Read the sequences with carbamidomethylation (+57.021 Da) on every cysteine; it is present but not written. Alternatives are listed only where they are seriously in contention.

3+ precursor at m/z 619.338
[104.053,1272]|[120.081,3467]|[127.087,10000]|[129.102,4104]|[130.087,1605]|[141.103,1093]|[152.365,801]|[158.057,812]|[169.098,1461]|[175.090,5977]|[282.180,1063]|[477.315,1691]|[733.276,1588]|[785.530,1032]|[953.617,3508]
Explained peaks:
785.530	y6
953.617	y8
477.315	y8(2+)
733.276	b7
129.102	y1-18
130.087	y1-17
282.180	int PAL
Rank 1: ACVESADAVPALLWLLK (confidence 60%)
Measured neutral mass: 1854.992 Da

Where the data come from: Digestion protease: trypsin. MS instrument: Q Exactive.